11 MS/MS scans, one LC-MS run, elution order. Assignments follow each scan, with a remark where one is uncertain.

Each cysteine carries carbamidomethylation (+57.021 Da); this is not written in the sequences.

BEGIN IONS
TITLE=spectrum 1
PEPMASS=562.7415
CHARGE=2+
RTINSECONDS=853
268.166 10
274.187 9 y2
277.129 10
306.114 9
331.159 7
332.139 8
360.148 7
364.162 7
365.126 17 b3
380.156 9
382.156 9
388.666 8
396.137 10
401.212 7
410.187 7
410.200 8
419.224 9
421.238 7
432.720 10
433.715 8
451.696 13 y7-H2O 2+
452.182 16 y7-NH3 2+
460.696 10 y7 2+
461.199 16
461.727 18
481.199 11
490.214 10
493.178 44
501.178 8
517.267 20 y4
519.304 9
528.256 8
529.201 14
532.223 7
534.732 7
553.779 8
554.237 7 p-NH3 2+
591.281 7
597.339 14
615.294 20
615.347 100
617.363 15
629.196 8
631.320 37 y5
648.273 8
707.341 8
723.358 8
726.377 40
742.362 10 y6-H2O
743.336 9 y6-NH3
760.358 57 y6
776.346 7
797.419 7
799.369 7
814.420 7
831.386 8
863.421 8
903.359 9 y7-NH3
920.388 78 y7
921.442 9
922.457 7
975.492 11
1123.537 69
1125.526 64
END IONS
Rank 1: GFCENNEVR
ID confidence: 99%
Explained intensity: 28%
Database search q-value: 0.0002
Protein: fumarylacetoacetase (SAMN05444388_104173, A0A1M6V0W7)

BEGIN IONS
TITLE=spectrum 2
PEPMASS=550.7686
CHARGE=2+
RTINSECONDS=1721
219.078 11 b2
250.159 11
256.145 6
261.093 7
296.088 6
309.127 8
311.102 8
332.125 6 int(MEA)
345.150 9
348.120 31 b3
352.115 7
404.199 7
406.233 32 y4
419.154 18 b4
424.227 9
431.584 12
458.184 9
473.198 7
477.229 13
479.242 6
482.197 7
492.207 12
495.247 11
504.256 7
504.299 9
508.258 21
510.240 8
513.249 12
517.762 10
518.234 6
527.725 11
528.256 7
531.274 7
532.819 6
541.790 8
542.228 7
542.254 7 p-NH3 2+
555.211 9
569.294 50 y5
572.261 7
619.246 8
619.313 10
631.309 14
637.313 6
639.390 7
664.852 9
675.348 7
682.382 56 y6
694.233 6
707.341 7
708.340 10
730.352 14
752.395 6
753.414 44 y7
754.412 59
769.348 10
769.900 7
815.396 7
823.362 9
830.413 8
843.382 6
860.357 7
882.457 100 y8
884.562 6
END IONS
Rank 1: SMEAIYATSK
ID confidence: 99%
Explained intensity: 41%
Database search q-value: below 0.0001

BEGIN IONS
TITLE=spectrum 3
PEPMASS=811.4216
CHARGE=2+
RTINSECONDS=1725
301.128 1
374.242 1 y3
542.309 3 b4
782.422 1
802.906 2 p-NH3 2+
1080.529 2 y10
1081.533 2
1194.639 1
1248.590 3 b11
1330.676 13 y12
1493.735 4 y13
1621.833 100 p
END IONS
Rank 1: KYHLGQDGSVYLNK
ID confidence: 90%
Explained intensity: 96%
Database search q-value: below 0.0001
Protein: Starch-binding associating with outer membrane (SAMN05444388_102377, A0A1M5J402)

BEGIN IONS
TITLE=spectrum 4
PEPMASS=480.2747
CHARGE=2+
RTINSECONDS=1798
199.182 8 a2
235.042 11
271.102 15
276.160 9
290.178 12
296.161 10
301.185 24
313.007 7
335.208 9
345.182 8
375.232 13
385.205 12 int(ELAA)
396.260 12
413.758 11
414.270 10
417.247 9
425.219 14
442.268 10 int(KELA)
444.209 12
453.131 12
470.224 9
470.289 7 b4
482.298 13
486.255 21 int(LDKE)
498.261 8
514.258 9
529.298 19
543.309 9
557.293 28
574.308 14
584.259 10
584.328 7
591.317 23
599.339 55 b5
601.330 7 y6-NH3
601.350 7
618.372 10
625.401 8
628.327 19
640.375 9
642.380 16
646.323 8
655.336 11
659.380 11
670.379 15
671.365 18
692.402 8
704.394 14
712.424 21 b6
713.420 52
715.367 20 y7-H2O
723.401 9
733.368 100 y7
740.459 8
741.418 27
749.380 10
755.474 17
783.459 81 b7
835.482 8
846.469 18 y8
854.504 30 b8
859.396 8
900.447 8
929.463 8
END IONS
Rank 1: ILDKELAAS
ID confidence: 99%
Explained intensity: 37%
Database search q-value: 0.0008
Protein: Cof-like hydrolase (SAMN05444388_12112, A0A1M5VXY7)

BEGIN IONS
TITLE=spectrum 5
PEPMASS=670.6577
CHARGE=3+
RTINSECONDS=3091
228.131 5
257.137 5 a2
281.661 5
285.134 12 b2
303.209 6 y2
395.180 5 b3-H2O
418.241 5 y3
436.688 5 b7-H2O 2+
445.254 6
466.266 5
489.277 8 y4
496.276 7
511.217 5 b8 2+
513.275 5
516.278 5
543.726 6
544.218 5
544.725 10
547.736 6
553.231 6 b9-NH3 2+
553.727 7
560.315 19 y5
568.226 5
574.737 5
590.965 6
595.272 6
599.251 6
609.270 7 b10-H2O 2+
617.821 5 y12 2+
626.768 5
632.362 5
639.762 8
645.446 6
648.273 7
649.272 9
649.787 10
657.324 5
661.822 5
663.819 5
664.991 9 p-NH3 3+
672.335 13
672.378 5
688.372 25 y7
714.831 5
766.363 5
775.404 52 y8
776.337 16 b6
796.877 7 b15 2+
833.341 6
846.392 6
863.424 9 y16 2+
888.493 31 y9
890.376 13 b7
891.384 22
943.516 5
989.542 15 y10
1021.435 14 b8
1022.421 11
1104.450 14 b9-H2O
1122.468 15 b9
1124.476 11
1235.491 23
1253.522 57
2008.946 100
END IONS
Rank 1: HFQFESNMTLSGAAADKR
ID confidence: 99%
Explained intensity: 41%
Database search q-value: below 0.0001

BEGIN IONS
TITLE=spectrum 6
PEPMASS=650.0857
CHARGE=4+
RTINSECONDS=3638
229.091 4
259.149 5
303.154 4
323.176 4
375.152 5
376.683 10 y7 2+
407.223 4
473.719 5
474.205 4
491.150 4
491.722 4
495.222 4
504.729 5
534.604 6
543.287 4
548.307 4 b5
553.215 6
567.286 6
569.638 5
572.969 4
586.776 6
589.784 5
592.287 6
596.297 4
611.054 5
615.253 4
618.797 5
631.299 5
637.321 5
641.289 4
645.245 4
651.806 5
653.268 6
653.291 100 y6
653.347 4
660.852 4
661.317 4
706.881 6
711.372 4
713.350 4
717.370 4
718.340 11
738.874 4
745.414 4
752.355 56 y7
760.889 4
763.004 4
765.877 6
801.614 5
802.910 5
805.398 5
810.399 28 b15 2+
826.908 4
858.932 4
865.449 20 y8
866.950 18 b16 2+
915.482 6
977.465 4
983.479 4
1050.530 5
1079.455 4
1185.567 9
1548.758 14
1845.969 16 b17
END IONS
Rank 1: LASYIDQAKKDADAEIIVGGNYDK
ID confidence: 60%
Not ruled out: anything else (confidence 40%)

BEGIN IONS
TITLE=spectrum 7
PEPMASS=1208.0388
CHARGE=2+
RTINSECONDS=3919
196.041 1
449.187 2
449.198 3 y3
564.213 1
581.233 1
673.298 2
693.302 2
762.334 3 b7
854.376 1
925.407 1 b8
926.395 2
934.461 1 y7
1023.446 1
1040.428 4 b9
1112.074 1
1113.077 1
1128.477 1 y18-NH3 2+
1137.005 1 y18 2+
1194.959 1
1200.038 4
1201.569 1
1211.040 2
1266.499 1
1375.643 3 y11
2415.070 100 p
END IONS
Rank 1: AANNYDIYDPETNQIIMNCR
ID confidence: 90%
Explained intensity: 82%
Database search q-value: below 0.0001
Protein: Scramblase (SAMN05444388_102618, A0A1M5JN72)

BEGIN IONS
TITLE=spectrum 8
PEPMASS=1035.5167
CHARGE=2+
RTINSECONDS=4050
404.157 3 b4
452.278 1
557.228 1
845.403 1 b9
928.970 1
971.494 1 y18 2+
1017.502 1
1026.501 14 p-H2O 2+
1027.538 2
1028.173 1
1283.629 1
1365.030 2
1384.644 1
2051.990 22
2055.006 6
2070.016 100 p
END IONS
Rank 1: QSGMLGLTGYSDLRDIESK
ID confidence: 60%
Not ruled out: anything else (confidence 40%)

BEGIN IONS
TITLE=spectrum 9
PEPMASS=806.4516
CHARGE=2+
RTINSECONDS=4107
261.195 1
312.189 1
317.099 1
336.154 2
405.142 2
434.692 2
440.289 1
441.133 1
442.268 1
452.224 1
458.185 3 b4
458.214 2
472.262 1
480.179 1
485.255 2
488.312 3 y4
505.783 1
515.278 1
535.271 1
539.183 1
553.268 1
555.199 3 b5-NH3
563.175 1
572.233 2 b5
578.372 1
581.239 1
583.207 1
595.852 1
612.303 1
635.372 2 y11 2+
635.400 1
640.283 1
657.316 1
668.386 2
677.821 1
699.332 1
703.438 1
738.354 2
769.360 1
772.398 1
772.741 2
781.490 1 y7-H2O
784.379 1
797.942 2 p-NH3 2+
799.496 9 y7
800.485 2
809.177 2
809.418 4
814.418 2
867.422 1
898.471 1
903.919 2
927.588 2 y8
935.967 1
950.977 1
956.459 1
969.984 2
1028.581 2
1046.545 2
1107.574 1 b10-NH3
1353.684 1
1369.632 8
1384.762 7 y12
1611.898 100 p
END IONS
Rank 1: NIDDNLKPTIDLLK
ID confidence: 99%
Explained intensity: 62%
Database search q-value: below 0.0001

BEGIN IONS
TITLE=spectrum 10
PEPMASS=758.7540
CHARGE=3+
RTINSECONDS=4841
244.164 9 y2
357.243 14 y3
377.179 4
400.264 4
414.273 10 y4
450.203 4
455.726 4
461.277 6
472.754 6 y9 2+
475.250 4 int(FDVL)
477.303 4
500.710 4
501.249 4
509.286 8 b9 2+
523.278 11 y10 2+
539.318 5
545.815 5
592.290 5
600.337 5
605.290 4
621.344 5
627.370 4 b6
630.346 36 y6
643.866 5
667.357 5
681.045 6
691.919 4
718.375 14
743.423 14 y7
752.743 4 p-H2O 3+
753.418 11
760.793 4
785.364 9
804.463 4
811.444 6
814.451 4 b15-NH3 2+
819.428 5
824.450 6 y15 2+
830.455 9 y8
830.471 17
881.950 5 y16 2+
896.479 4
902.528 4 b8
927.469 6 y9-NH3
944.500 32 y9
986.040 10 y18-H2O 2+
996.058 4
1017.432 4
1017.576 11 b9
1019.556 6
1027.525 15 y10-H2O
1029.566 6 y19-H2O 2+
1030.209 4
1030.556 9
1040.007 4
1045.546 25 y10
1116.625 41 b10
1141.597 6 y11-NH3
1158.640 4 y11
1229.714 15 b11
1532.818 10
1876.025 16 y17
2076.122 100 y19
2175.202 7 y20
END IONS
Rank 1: VVSILDKFDVLTNSISEGLPK
ID confidence: 99%
Explained intensity: 69%
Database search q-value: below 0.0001
Protein: Restriction modification system DNA specificity domain protein (Fjoh_4394, A5FBL2)

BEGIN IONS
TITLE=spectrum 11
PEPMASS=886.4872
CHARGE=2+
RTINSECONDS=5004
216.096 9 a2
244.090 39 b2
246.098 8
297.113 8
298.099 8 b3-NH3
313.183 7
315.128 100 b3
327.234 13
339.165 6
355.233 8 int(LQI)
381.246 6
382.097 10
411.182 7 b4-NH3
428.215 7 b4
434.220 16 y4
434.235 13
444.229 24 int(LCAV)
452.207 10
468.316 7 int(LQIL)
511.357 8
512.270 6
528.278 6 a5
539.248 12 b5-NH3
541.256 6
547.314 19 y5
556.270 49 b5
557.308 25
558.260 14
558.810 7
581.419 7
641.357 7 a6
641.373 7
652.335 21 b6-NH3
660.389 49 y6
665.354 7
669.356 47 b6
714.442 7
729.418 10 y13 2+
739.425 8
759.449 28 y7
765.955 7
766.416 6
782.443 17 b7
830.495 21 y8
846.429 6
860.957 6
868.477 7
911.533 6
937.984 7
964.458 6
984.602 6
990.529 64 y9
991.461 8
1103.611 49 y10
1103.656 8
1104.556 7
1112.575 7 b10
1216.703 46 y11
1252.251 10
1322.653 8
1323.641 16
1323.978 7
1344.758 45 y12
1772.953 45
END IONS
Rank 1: NEALQILCAVLLTGEK
ID confidence: 99%
Explained intensity: 67%
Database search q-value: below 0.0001
Protein: UDP-N-acetylglucosamine 1-carboxyvinyltransferase (murA, A0A1M5KM26)

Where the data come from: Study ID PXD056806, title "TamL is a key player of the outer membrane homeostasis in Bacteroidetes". This sample is of Flavobacterium johnsoniae origin. The sample: medium: CYE medium. The proteins had been digested by trypsin. Run on timsTOF Pro.